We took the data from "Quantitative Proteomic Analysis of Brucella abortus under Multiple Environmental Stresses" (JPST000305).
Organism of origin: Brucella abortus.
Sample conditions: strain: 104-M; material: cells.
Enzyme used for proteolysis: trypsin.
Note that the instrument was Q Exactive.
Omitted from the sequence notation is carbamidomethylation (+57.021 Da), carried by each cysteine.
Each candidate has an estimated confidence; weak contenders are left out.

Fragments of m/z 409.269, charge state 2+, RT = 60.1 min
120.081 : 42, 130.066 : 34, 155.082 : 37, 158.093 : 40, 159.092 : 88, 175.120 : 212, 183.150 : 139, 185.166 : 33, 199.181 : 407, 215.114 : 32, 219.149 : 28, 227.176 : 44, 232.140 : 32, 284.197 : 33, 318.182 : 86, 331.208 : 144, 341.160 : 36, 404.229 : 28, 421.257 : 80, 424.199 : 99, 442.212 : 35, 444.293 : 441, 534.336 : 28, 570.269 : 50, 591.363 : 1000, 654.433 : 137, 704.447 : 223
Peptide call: LLGLFVR
Estimated confidence: confident
Next best: none close
Modified residues: none
Monoisotopic mass: 816.5222 Da
Share of listed intensity explained: 62%
Protein: tRNA threonylcarbamoyladenosine biosynthesis protein TsaE (BruAb1_2075, Q57AG0)
Protein positions: 454-460
Organism: Brucella abortus
Measured neutral mass: 816.523 Da
Fragment matches: immonium F = 120.081 | y1-NH3 = 158.093 | y1 = 175.120 | a2 = 199.181 | b2 = 227.176 | b3 = 284.197 | int(GLF) = 318.182 | y3-NH3 = 404.229 | y3 = 421.257 | y4 = 534.336 | y5 = 591.363 | y6 = 704.447